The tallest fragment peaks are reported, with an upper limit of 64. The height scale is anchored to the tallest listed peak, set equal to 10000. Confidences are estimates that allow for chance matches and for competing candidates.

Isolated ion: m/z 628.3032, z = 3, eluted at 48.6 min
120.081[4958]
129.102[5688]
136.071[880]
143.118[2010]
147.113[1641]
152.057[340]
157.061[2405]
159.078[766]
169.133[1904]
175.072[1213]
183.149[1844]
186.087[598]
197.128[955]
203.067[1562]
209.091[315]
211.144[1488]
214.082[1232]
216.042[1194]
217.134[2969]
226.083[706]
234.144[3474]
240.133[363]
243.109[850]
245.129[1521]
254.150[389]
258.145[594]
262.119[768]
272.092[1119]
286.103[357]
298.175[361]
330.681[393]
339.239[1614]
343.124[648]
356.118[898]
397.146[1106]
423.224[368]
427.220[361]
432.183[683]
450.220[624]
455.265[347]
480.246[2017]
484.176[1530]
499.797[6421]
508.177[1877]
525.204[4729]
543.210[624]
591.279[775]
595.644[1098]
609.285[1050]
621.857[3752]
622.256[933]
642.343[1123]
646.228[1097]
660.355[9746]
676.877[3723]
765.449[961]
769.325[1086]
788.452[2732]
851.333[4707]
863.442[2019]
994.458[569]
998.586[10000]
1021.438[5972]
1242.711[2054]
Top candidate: SSGS(ph)NQPFPIKPLSESK
Probability: 40%
Could also be: S(ph)SGSNQPFPIKPLSESK [30%]; SS(ph)GSNQPFPIKPLSESK [30%]
From protein: Palmitoyltransferase ZDHHC20 (ZDHHC20, Q5W0Z9)
Protein's organism: Homo sapiens
Assigned peaks, assuming the first: 998.586 = y9, 660.355 = y6, 499.797 = y9++, 129.102 = y1-H2O, 120.081 = F immonium, 621.857 = y11++, 676.877 = y12-H2O++, 234.144 = y2, 217.134 = int PF-CO, 788.452 = y7, 157.061 = b2-H2O, 1242.711 = y11, 183.149 = int PI-CO, 147.113 = y1, 339.239 = int PIK, 245.129 = int PF, 211.144 = int PI, 214.082 = b3-H2O, 175.072 = b2, 642.343 = y6-H2O, 595.644 = precursor-H3PO4+++, 243.109 = int NQ, 450.220 = y4, 543.210 = b6-H3PO4, 330.681 = y6++, 298.175 = int PLS, 427.220 = int PLSE, 455.265 = int PFPI

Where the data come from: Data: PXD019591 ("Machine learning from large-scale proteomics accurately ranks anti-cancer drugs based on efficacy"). The sample was sourced from Homo sapiens. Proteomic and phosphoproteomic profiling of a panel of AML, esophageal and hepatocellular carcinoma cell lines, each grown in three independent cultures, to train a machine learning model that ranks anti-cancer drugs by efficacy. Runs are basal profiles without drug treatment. Recorded for this sample: material: cancer cell line. Proteins were subjected to digestion with trypsin. Instrument of acquisition: Q Exactive Plus.